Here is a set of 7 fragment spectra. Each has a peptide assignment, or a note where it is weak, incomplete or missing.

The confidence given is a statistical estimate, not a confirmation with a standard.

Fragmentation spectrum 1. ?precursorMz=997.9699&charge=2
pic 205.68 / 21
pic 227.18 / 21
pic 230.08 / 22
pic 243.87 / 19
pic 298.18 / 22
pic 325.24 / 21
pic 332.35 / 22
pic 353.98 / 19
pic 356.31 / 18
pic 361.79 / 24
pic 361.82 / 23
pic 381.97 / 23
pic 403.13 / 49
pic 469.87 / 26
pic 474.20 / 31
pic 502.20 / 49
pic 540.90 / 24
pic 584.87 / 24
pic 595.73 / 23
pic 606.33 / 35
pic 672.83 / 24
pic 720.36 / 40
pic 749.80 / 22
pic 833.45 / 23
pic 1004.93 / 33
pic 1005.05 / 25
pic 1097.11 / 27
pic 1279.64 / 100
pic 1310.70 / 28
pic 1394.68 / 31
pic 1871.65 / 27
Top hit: [Acetyl]-MDNVVDPWYINPSGFAK
Confidence: 0.90
Peak labels:
pic 205.68 / 21 "n/a"
pic 227.18 / 21 "n/a"
pic 230.08 / 22 "n/a"
pic 243.87 / 19 "n/a"
pic 298.18 / 22 "n/a"
pic 325.24 / 21 "n/a"
pic 332.35 / 22 "n/a"
pic 353.98 / 19 "n/a"
pic 356.31 / 18 "n/a"
pic 361.79 / 24 "n/a"
pic 361.82 / 23 "n/a"
pic 381.97 / 23 "n/a"
pic 403.13 / 49 "b3"
pic 469.87 / 26 "n/a"
pic 474.20 / 31 "a4"
pic 502.20 / 49 "b4"
pic 540.90 / 24 "n/a"
pic 584.87 / 24 "n/a"
pic 595.73 / 23 "n/a"
pic 606.33 / 35 "y6"
pic 672.83 / 24 "n/a"
pic 720.36 / 40 "y7"
pic 749.80 / 22 "n/a"
pic 833.45 / 23 "y8"
pic 1004.93 / 33 "n/a"
pic 1005.05 / 25 "n/a"
pic 1097.11 / 27 "n/a"
pic 1279.64 / 100 "y11"
pic 1310.70 / 28 "n/a"
pic 1394.68 / 31 "y12"
pic 1871.65 / 27 "n/a"

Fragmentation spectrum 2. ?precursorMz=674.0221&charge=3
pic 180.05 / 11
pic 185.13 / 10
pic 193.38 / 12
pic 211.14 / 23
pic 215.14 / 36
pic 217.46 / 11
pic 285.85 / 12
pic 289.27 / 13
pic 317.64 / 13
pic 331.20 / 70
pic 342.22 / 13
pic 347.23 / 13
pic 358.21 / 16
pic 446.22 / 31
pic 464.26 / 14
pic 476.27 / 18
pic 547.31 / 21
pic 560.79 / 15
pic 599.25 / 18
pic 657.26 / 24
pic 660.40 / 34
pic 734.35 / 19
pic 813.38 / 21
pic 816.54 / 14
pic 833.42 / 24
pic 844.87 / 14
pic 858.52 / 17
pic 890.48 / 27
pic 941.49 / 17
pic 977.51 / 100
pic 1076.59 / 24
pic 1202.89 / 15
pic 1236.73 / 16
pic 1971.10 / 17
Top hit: ELMNELTLVSTELAESIK
Confidence: 0.90
Peak labels:
pic 180.05 / 11 "n/a"
pic 185.13 / 10 "internal LA"
pic 193.38 / 12 "n/a"
pic 211.14 / 23 "n/a"
pic 215.14 / 36 "a2"
pic 217.46 / 11 "n/a"
pic 285.85 / 12 "n/a"
pic 289.27 / 13 "n/a"
pic 317.64 / 13 "n/a"
pic 331.20 / 70 "n/a"
pic 342.22 / 13 "n/a"
pic 347.23 / 13 "y3"
pic 358.21 / 16 "n/a"
pic 446.22 / 31 "n/a"
pic 464.26 / 14 "n/a"
pic 476.27 / 18 "y4"
pic 547.31 / 21 "y5"
pic 560.79 / 15 "n/a"
pic 599.25 / 18 "b5-H2O"
pic 657.26 / 24 "n/a"
pic 660.40 / 34 "y6"
pic 734.35 / 19 "n/a"
pic 813.38 / 21 "b7-H2O"
pic 816.54 / 14 "n/a"
pic 833.42 / 24 "n/a"
pic 844.87 / 14 "n/a"
pic 858.52 / 17 "n/a"
pic 890.48 / 27 "y8"
pic 941.49 / 17 "n/a"
pic 977.51 / 100 "y9"
pic 1076.59 / 24 "y10"
pic 1202.89 / 15 "n/a"
pic 1236.73 / 16 "n/a"
pic 1971.10 / 17 "n/a"

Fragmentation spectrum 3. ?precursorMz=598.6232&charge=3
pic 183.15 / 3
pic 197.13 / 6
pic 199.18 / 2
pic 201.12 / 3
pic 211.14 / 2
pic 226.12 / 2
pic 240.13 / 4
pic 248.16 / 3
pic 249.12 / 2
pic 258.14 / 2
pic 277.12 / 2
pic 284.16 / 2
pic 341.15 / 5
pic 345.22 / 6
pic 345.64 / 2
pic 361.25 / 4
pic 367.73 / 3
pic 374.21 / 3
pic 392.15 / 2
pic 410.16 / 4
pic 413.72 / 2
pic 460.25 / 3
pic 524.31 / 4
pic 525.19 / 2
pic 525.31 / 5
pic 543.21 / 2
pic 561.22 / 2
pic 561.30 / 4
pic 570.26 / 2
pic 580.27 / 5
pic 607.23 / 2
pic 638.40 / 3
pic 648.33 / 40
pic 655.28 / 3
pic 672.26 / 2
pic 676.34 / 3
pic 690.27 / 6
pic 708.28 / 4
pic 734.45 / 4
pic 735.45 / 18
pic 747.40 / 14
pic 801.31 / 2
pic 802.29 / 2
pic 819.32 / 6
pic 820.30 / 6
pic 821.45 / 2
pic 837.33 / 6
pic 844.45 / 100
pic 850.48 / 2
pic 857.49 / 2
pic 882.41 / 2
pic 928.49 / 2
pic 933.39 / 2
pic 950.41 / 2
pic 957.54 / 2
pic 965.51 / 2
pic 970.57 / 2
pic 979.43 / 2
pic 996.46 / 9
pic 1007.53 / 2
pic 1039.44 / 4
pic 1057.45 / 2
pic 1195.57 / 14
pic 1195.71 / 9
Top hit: FEDTNTEIPVSTDAVR
Confidence: 0.99
Peak labels:
pic 183.15 / 3 "internal IP-CO"
pic 197.13 / 6 "internal PV"
pic 199.18 / 2 "n/a"
pic 201.12 / 3 "n/a"
pic 211.14 / 2 "internal IP"
pic 226.12 / 2 "n/a"
pic 240.13 / 4 "n/a"
pic 248.16 / 3 "n/a"
pic 249.12 / 2 "a2"
pic 258.14 / 2 "n/a"
pic 277.12 / 2 "b2"
pic 284.16 / 2 "internal PVS"
pic 341.15 / 5 "n/a"
pic 345.22 / 6 "y3"
pic 345.64 / 2 "n/a"
pic 361.25 / 4 "n/a"
pic 367.73 / 3 "n/a"
pic 374.21 / 3 "y7++"
pic 392.15 / 2 "b3"
pic 410.16 / 4 "n/a"
pic 413.72 / 2 "y8-H2O++"
pic 460.25 / 3 "y4"
pic 524.31 / 4 "n/a"
pic 525.19 / 2 "n/a"
pic 525.31 / 5 "n/a"
pic 543.21 / 2 "n/a"
pic 561.22 / 2 "n/a"
pic 561.30 / 4 "y5"
pic 570.26 / 2 "n/a"
pic 580.27 / 5 "n/a"
pic 607.23 / 2 "b5"
pic 638.40 / 3 "n/a"
pic 648.33 / 40 "y6"
pic 655.28 / 3 "n/a"
pic 672.26 / 2 "n/a"
pic 676.34 / 3 "n/a"
pic 690.27 / 6 "b6-H2O"
pic 708.28 / 4 "b6"
pic 734.45 / 4 "n/a"
pic 735.45 / 18 "n/a"
pic 747.40 / 14 "y7"
pic 801.31 / 2 "n/a"
pic 802.29 / 2 "n/a"
pic 819.32 / 6 "b7-H2O"
pic 820.30 / 6 "b7-NH3"
pic 821.45 / 2 "n/a"
pic 837.33 / 6 "b7"
pic 844.45 / 100 "y8"
pic 850.48 / 2 "n/a"
pic 857.49 / 2 "n/a"
pic 882.41 / 2 "n/a"
pic 928.49 / 2 "n/a"
pic 933.39 / 2 "b8-NH3"
pic 950.41 / 2 "b8"
pic 957.54 / 2 "y9"
pic 965.51 / 2 "n/a"
pic 970.57 / 2 "n/a"
pic 979.43 / 2 "n/a"
pic 996.46 / 9 "n/a"
pic 1007.53 / 2 "n/a"
pic 1039.44 / 4 "n/a"
pic 1057.45 / 2 "n/a"
pic 1195.57 / 14 "n/a"
pic 1195.71 / 9 "n/a"

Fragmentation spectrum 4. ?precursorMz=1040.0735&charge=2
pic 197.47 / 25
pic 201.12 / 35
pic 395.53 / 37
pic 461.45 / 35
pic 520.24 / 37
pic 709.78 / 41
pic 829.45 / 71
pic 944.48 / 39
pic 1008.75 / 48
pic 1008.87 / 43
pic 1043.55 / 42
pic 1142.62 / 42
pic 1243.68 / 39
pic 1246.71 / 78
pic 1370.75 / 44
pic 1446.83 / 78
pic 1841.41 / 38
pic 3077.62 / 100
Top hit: VTGFDITVASELMAILALSK
Confidence: 0.60
Next best: another sequence or form (0.40)
Peak labels:
pic 197.47 / 25 "n/a"
pic 201.12 / 35 "b2"
pic 395.53 / 37 "n/a"
pic 461.45 / 35 "n/a"
pic 520.24 / 37 "b5"
pic 709.78 / 41 "n/a"
pic 829.45 / 71 "y16-NH3++"
pic 944.48 / 39 "n/a"
pic 1008.75 / 48 "n/a"
pic 1008.87 / 43 "n/a"
pic 1043.55 / 42 "n/a"
pic 1142.62 / 42 "n/a"
pic 1243.68 / 39 "n/a"
pic 1246.71 / 78 "y12"
pic 1370.75 / 44 "n/a"
pic 1446.83 / 78 "y14"
pic 1841.41 / 38 "n/a"
pic 3077.62 / 100 "n/a"

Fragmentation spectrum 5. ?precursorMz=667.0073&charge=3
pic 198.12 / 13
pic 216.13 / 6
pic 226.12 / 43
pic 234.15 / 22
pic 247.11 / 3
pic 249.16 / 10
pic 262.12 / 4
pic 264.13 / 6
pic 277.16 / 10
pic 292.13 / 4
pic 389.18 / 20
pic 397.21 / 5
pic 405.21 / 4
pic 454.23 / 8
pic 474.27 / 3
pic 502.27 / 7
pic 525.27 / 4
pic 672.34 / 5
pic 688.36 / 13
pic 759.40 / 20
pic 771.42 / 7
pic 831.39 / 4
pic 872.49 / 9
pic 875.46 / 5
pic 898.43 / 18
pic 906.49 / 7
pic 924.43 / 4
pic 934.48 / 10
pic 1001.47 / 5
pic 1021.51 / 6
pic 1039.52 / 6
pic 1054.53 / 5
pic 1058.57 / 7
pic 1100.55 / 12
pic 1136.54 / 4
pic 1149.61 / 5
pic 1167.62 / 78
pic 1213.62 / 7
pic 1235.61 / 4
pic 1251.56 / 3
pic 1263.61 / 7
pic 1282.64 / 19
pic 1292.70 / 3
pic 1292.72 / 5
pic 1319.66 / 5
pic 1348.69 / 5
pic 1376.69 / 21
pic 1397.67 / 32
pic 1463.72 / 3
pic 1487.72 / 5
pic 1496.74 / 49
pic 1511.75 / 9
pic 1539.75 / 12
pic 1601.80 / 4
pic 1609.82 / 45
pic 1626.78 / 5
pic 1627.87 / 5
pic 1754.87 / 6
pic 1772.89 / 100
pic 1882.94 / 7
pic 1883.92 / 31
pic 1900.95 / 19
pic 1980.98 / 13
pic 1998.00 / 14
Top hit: FNLAFNAYWIAGDIQGAK
Confidence: 0.90
Peak labels:
pic 198.12 / 13 "n/a"
pic 216.13 / 6 "n/a"
pic 226.12 / 43 "n/a"
pic 234.15 / 22 "n/a"
pic 247.11 / 3 "n/a"
pic 249.16 / 10 "n/a"
pic 262.12 / 4 "b2"
pic 264.13 / 6 "n/a"
pic 277.16 / 10 "n/a"
pic 292.13 / 4 "n/a"
pic 389.18 / 20 "n/a"
pic 397.21 / 5 "n/a"
pic 405.21 / 4 "n/a"
pic 454.23 / 8 "n/a"
pic 474.27 / 3 "n/a"
pic 502.27 / 7 "n/a"
pic 525.27 / 4 "n/a"
pic 672.34 / 5 "n/a"
pic 688.36 / 13 "y7"
pic 759.40 / 20 "y8"
pic 771.42 / 7 "n/a"
pic 831.39 / 4 "n/a"
pic 872.49 / 9 "y9"
pic 875.46 / 5 "n/a"
pic 898.43 / 18 "n/a"
pic 906.49 / 7 "n/a"
pic 924.43 / 4 "b8-NH3"
pic 934.48 / 10 "n/a"
pic 1001.47 / 5 "n/a"
pic 1021.51 / 6 "n/a"
pic 1039.52 / 6 "n/a"
pic 1054.53 / 5 "n/a"
pic 1058.57 / 7 "y10"
pic 1100.55 / 12 "n/a"
pic 1136.54 / 4 "n/a"
pic 1149.61 / 5 "n/a"
pic 1167.62 / 78 "n/a"
pic 1213.62 / 7 "n/a"
pic 1235.61 / 4 "n/a"
pic 1251.56 / 3 "n/a"
pic 1263.61 / 7 "n/a"
pic 1282.64 / 19 "n/a"
pic 1292.70 / 3 "n/a"
pic 1292.72 / 5 "n/a"
pic 1319.66 / 5 "n/a"
pic 1348.69 / 5 "n/a"
pic 1376.69 / 21 "n/a"
pic 1397.67 / 32 "n/a"
pic 1463.72 / 3 "n/a"
pic 1487.72 / 5 "n/a"
pic 1496.74 / 49 "n/a"
pic 1511.75 / 9 "n/a"
pic 1539.75 / 12 "n/a"
pic 1601.80 / 4 "n/a"
pic 1609.82 / 45 "n/a"
pic 1626.78 / 5 "n/a"
pic 1627.87 / 5 "n/a"
pic 1754.87 / 6 "n/a"
pic 1772.89 / 100 "n/a"
pic 1882.94 / 7 "n/a"
pic 1883.92 / 31 "n/a"
pic 1900.95 / 19 "n/a"
pic 1980.98 / 13 "n/a"
pic 1998.00 / 14 "n/a"

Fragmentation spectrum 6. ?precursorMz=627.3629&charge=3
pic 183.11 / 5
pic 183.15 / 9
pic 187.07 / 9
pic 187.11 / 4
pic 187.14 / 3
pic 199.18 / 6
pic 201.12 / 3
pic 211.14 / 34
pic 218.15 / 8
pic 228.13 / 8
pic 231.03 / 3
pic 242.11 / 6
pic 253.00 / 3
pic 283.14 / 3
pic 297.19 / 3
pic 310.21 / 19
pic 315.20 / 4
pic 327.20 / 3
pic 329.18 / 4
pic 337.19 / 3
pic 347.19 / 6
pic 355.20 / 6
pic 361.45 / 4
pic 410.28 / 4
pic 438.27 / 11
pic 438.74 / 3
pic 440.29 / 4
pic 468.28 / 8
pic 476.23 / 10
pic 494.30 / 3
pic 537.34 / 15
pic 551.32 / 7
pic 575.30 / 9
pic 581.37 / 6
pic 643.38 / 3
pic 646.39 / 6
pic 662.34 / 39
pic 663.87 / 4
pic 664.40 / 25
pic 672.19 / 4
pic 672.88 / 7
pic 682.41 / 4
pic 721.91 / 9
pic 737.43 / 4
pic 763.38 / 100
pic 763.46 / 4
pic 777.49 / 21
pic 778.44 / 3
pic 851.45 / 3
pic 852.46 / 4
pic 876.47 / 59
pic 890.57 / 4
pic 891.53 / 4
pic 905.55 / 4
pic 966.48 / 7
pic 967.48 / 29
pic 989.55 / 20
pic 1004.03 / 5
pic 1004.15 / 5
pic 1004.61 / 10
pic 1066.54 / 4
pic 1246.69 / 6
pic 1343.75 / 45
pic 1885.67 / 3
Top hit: AGVPLVPGSLLITSVEEAK
Confidence: 0.99
Peak labels:
pic 183.11 / 5 "n/a"
pic 183.15 / 9 "internal PL-CO"
pic 187.07 / 9 "n/a"
pic 187.11 / 4 "internal SV"
pic 187.14 / 3 "n/a"
pic 199.18 / 6 "n/a"
pic 201.12 / 3 "y2-NH3"
pic 211.14 / 34 "internal PL"
pic 218.15 / 8 "y2"
pic 228.13 / 8 "b3"
pic 231.03 / 3 "n/a"
pic 242.11 / 6 "internal PGS"
pic 253.00 / 3 "n/a"
pic 283.14 / 3 "n/a"
pic 297.19 / 3 "n/a"
pic 310.21 / 19 "internal VPL"
pic 315.20 / 4 "n/a"
pic 327.20 / 3 "n/a"
pic 329.18 / 4 "y3-H2O"
pic 337.19 / 3 "n/a"
pic 347.19 / 6 "y3"
pic 355.20 / 6 "internal PGSL"
pic 361.45 / 4 "n/a"
pic 410.28 / 4 "a5"
pic 438.27 / 11 "b5"
pic 438.74 / 3 "y8++"
pic 440.29 / 4 "n/a"
pic 468.28 / 8 "internal PGSLL"
pic 476.23 / 10 "y4"
pic 494.30 / 3 "n/a"
pic 537.34 / 15 "b6"
pic 551.32 / 7 "internal PLVPGS"
pic 575.30 / 9 "y5"
pic 581.37 / 6 "internal PGSLLI"
pic 643.38 / 3 "n/a"
pic 646.39 / 6 "n/a"
pic 662.34 / 39 "y6"
pic 663.87 / 4 "n/a"
pic 664.40 / 25 "n/a"
pic 672.19 / 4 "n/a"
pic 672.88 / 7 "n/a"
pic 682.41 / 4 "n/a"
pic 721.91 / 9 "y14++"
pic 737.43 / 4 "n/a"
pic 763.38 / 100 "y7"
pic 763.46 / 4 "n/a"
pic 777.49 / 21 "n/a"
pic 778.44 / 3 "n/a"
pic 851.45 / 3 "n/a"
pic 852.46 / 4 "n/a"
pic 876.47 / 59 "y8"
pic 890.57 / 4 "n/a"
pic 891.53 / 4 "b10"
pic 905.55 / 4 "n/a"
pic 966.48 / 7 "n/a"
pic 967.48 / 29 "n/a"
pic 989.55 / 20 "y9"
pic 1004.03 / 5 "n/a"
pic 1004.15 / 5 "n/a"
pic 1004.61 / 10 "b11"
pic 1066.54 / 4 "n/a"
pic 1246.69 / 6 "y12"
pic 1343.75 / 45 "y13"
pic 1885.67 / 3 "n/a"

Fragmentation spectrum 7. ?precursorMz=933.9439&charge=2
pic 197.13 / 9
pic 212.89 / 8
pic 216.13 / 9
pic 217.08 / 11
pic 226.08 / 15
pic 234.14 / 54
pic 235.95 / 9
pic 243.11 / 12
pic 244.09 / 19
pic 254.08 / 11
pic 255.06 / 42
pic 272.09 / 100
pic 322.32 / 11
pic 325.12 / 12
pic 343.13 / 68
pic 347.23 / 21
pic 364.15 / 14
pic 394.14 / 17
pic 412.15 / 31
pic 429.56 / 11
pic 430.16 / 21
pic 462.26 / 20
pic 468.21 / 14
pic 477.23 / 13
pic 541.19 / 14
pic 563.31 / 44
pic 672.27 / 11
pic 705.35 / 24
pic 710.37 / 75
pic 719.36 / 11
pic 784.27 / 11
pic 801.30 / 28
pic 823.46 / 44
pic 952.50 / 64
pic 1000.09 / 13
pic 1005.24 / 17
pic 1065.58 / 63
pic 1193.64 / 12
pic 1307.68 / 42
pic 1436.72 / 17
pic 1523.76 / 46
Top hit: EDINFEFVYFTDISK
Confidence: 0.90
Peak labels:
pic 197.13 / 9 "n/a"
pic 212.89 / 8 "n/a"
pic 216.13 / 9 "y2-H2O"
pic 217.08 / 11 "a2"
pic 226.08 / 15 "n/a"
pic 234.14 / 54 "y2"
pic 235.95 / 9 "n/a"
pic 243.11 / 12 "n/a"
pic 244.09 / 19 "n/a"
pic 254.08 / 11 "n/a"
pic 255.06 / 42 "n/a"
pic 272.09 / 100 "n/a"
pic 322.32 / 11 "n/a"
pic 325.12 / 12 "n/a"
pic 343.13 / 68 "n/a"
pic 347.23 / 21 "y3"
pic 364.15 / 14 "internal FTD"
pic 394.14 / 17 "n/a"
pic 412.15 / 31 "n/a"
pic 429.56 / 11 "n/a"
pic 430.16 / 21 "n/a"
pic 462.26 / 20 "y4"
pic 468.21 / 14 "n/a"
pic 477.23 / 13 "internal FTDI"
pic 541.19 / 14 "n/a"
pic 563.31 / 44 "y5"
pic 672.27 / 11 "n/a"
pic 705.35 / 24 "n/a"
pic 710.37 / 75 "y6"
pic 719.36 / 11 "n/a"
pic 784.27 / 11 "n/a"
pic 801.30 / 28 "n/a"
pic 823.46 / 44 "n/a"
pic 952.50 / 64 "n/a"
pic 1000.09 / 13 "n/a"
pic 1005.24 / 17 "n/a"
pic 1065.58 / 63 "n/a"
pic 1193.64 / 12 "n/a"
pic 1307.68 / 42 "n/a"
pic 1436.72 / 17 "n/a"
pic 1523.76 / 46 "n/a"

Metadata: The sample comes from Saccharomyces cerevisiae. The enzyme used for digestion was trypsin. Acquired on Orbitrap Fusion Lumos. These are deconvoluted peaks, so an ion of higher charge, the precursor included, can appear at its 1+ m/z.